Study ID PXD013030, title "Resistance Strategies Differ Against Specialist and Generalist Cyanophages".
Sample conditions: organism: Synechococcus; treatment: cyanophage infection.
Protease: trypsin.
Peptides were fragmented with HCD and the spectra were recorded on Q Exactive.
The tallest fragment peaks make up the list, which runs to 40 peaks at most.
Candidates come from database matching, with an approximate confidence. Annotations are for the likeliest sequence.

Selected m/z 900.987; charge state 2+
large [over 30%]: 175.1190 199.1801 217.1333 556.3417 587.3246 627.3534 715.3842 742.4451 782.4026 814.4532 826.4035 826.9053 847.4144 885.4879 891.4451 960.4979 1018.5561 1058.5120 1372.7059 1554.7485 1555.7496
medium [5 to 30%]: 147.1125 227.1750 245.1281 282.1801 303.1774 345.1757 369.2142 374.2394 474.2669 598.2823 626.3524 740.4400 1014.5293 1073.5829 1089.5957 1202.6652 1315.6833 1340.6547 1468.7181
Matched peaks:
- y1+ +K, 147.1125
- y8+, 847.4144
- y9+ +L, 960.4979
- y10+ +L, 1073.5829
- y14+, 1315.6833
- y15+ +G, 1372.7059
- b2+ +LI, 227.1750
- a2+, 199.1801
Plausible peptides:
1. LITTGGGGALLTNDADLAK | fairly confident, 90%
Theoretical neutral mass: 1799.9629 Da
Precursor neutral mass: 1799.959 Da
Residues the ladder does not order: G6-A9, T12-A18